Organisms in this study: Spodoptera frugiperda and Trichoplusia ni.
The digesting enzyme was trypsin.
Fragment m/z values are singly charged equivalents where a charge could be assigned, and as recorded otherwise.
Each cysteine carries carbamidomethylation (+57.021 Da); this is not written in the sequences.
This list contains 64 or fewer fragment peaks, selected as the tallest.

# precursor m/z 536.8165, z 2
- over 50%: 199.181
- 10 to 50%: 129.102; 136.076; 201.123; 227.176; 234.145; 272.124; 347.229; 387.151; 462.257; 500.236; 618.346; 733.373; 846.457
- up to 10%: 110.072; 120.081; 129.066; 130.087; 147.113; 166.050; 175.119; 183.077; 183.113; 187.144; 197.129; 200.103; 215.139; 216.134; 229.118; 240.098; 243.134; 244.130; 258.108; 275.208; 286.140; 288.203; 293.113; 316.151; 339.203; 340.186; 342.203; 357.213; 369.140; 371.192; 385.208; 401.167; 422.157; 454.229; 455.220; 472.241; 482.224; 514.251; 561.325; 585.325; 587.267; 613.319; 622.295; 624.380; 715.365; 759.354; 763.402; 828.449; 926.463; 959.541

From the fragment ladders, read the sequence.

The neutral mass of the precursor (m/z 536.8165, 2+) is 1071.618 Da.

y series, reading in from the C-terminus, initial value water plus a proton (19.018):
y1 147.113: +128.095 = K
y2 234.145: +87.032 = S
y3 347.229: +113.084 = L/I
y4 462.257: +115.028 = D
y5 561.325: +99.068 = V
y6 618.346: +57.021 = G
y7 733.373: +115.027 = D
y8 846.457: +113.084 = L/I
y9 959.541: +113.084 = L/I
MH+ exceeds the last y ion by 113.08, corresponding to L/I

Assigned peptide ILIDGVDISK, theoretical mass 1071.618 Da. These steps cannot tell L from I.

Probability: 0.99
Peak annotations: 129.102 = y1-H2O+, 130.087 = y1-NH3+, 147.113 = y1+, 183.113 = int IS-H2O, 199.181 = a2+, 201.123 = int IS, 216.134 = y2-H2O+, 227.176 = b2+, 229.118 = int ID, 234.145 = y2+, 272.124 = int DGV, 286.140 = int IDG, 316.151 = int DIS, 342.203 = int LID, 347.229 = y3+, 385.208 = int IDGV, 387.151 = int DGVD, 462.257 = y4+, 561.325 = y5+, 618.346 = y6+, 715.365 = y7-H2O+, 733.373 = y7+, 828.449 = y8-H2O+, 846.457 = y8+, 959.541 = y9+